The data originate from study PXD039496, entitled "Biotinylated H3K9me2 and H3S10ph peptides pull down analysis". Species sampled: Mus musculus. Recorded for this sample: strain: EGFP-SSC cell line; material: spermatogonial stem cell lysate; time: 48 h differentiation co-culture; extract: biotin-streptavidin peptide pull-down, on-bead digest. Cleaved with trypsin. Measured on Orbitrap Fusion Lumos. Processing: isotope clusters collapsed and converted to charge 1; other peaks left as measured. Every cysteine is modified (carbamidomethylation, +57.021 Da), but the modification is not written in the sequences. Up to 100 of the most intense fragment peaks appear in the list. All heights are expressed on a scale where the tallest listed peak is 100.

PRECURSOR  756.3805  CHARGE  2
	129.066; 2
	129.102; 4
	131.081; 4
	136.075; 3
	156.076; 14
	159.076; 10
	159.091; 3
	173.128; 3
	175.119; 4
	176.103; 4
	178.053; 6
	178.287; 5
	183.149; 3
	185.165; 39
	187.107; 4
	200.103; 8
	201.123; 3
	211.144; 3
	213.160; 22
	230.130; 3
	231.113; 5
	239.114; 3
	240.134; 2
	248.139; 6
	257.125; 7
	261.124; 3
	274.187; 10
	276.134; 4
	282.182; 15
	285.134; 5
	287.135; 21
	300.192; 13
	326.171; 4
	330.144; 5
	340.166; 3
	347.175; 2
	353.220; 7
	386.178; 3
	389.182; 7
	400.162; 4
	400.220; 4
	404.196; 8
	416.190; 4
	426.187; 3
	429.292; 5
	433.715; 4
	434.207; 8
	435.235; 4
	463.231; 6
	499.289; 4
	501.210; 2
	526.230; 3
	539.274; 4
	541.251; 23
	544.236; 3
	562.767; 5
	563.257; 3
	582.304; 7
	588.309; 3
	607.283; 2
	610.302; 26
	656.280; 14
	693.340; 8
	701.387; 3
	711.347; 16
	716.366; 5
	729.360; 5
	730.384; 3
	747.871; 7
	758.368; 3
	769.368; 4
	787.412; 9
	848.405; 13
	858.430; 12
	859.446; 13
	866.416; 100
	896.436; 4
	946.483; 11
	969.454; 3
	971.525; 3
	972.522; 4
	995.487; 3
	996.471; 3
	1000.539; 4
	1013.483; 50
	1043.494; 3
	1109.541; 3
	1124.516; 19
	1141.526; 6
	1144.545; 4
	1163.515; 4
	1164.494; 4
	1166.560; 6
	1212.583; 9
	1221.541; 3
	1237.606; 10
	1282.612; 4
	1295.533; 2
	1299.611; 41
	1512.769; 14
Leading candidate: LVSAQFPIDHFTH
How sure: 0.90
PTMs: none
Formula: C71H102N18O19
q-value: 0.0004
Source protein: Putative helicase MOV-10 (Mov10, P23249)
Protein positions: 630-642
Protein's organism: Mus musculus
Neutral mass: 1510.746 Da
Termini: one end was not made by the enzyme
Order not shown by the fragments: L1-V2, A4-Q5
Explained peaks: 131.081 [SA-CO internal]; 156.076 [y1]; 159.076 [SA internal]; 183.149 [PI-CO internal]; 185.165 [a2]; 187.107 [VS internal]; 200.103 [AQ internal]; 211.144 [PI internal]; 213.160 [b2]; 239.114 [y2-H2O]; 248.139 [QF-CO internal]; 257.125 [y2]; 276.134 [QF internal]; 282.182 [b3-H2O]; 285.134 [HF internal]; 287.135 [SAQ internal]; 300.192 [b3]; 326.171 [PID internal]; 353.220 [b4-H2O]; 386.178 [y3-H2O]; 400.162 [DHF internal]; 404.196 [y3]; 433.715 [y7++]; 434.207 [SAQF internal]; 463.231 [PIDH internal]; 499.289 [b5]; 501.210 [DHFT internal]; 541.251 [y4]; 562.767 [y9-NH3++]; 610.302 [PIDHF internal]; 656.280 [y5]; 711.347 [PIDHFT internal]; 747.871 [p-NH3++]; 769.368 [y6]; 848.405 [y7-H2O]; 866.416 [y7]; 971.525 [b9]; 972.522 [b9 isotope]; 1013.483 [y8]; 1124.516 [y9-NH3]; 1212.583 [y10]; 1299.611 [y11]